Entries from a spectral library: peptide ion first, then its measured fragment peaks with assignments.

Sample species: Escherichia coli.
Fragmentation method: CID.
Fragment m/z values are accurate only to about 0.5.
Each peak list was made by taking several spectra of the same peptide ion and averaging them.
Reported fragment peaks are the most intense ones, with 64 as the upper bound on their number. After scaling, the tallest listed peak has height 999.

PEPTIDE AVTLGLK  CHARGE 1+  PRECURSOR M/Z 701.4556
242.20,58
254.20,151
260.20,117 [y(2)]
271.70,81
272.30,155
317.30,540 [y(3)]
322.30,93
325.20,181
327.20,60
339.30,87
340.20,99
341.20,85
343.10,80
350.10,71
355.10,72
357.30,91 [a(4)]
367.10,239
378.90,81
385.30,110 [b(4)]
396.30,73
397.30,104
409.00,76
410.50,107
411.20,78
414.30,128 [a(5)]
421.20,169
424.20,350 [b(5)-H2O]
425.20,68 [b(5)-H2O M+1]
430.30,449 [y(4)]
431.40,72 [y(4) M+1]
435.10,114
438.10,920
439.20,175
442.30,395 [b(5)]
443.20,74 [b(5) M+1]
453.20,62
455.30,97
456.30,181
481.50,64
487.30,59
492.00,147
493.10,92
509.40,125
510.30,257
511.20,68
513.40,64
519.30,127
520.30,67
527.20,195
531.30,999 [y(5)]
532.40,163 [y(5) M+1]
537.20,887
538.30,163
555.40,259 [b(6)]
629.20,68
648.50,100
656.80,81
657.60,130
665.50,140
666.50,359
667.40,65
683.40,617 [precursor-H2O]
684.30,178
692.10,135
Reliability: high

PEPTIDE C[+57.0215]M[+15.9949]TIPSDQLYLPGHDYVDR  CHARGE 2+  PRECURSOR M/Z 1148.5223
391.10,48 [b(3)-H2O]
409.20,22 [b(3)]
478.30,31
504.10,61 [b(4)-H2O]
522.10,49 [b(4)]
552.30,92 [y(4)]
553.20,38 [y(4) M+1]
667.20,33 [y(5)]
704.40,66
784.50,35
804.40,37 [y(6)]
817.20,72
818.40,32
821.30,30 [b(7)]
861.40,67 [y(7)]
879.40,25
888.00,231 [y(15)^2]
889.20,63
940.20,31 [y(8)-H2O]
941.50,27
944.50,35 [y(16)^2]
958.30,999 [y(8)]
959.40,554 [y(8) M+1]
960.40,168
986.10,63
995.10,35
1045.20,62 [b(9)-NH3]
1053.50,30 [y(9)-H2O]
1054.30,23
1071.50,287 [y(9)]
1072.30,138 [y(9) M+1]
1099.00,24
1107.70,274
1108.40,217
1116.30,168
1116.90,353
1118.40,22
1207.20,49
1208.10,63
1225.40,35 [b(10)]
1226.10,22
1234.30,114 [y(10)]
1235.50,116
1236.50,26
1257.30,27
1275.50,40
1302.10,24
1303.50,28
1320.30,112 [b(11)-H2O]
1321.50,95
1322.50,35
1339.30,48
1348.20,47
1458.40,40
1459.30,47
1475.30,77
1476.60,80
1477.40,51
1601.20,39
1678.10,22
1745.30,22
1774.40,387 [y(15)]
1775.40,454 [y(15) M+1]
1776.60,230
Reliability: very high

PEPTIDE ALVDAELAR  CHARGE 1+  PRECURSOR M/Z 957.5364
324.30,13
342.20,22
357.10,12
359.30,154 [y(3)]
360.40,21 [y(3) M+1]
385.10,17
387.10,13
399.10,12
411.10,14
429.20,14
452.20,12
453.20,11
470.30,15
471.20,16
480.20,12
482.10,23
483.20,18
488.30,42
500.20,44
510.00,17
523.50,12
524.20,30
541.30,21
542.30,32
553.20,14
554.10,23
555.20,11
559.30,999 [y(5)]
560.30,190 [y(5) M+1]
569.20,12
571.20,26
581.10,22
595.30,18
596.20,11
599.10,43
600.10,14
613.30,37
614.10,13
656.30,19
657.30,30
666.20,17
667.40,21
668.20,11
670.20,19
674.30,47
675.40,12
684.20,36
694.40,16
712.20,34
765.30,14
773.40,19
783.30,29
784.50,13
879.50,18
886.70,13
895.60,12
898.50,17
915.50,19
916.30,12
922.40,36
923.40,20
939.40,222 [precursor-H2O]
940.40,238 [precursor-NH3]
941.50,79
Reliability: very high

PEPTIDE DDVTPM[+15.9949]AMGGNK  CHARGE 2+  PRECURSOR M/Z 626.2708
231.10,18
302.20,22 [a(3)]
330.20,109 [b(3)]
375.30,74 [y(4)]
385.10,15
403.30,17
411.40,127 [y(8)^2]
411.80,32
413.20,107 [b(4)-H2O]
431.10,329 [b(4)]
432.20,46 [b(4) M+1]
461.70,139 [y(9)^2]
462.40,41
472.30,36
476.30,24
486.20,17
502.10,27
502.70,23
506.30,31 [y(5)]
511.30,85 [y(10)^2]
559.60,15
561.50,17
562.50,16
568.10,20
568.80,17
572.30,17
573.50,15
576.40,18
577.30,47 [y(6)]
578.30,22 [y(6) M+1]
580.40,15
581.30,17
585.00,24
585.90,19
586.90,15
590.10,24
591.10,17
592.40,21
593.00,27
594.20,47
596.00,50
599.60,25
675.20,19
724.20,27 [y(7)]
746.40,23 [b(7)]
757.40,16
765.40,18
804.20,54
805.40,21
821.20,999 [y(8)]
822.30,316 [y(8) M+1]
823.30,16
859.30,24 [b(8)-H2O]
877.20,57 [b(8)]
878.30,24 [b(8) M+1]
922.40,390 [y(9)]
923.20,116
937.40,28
991.40,17
1004.50,39 [y(10)-NH3]
1021.20,20
1049.40,113
1050.40,74
1066.50,25
Reliability: very high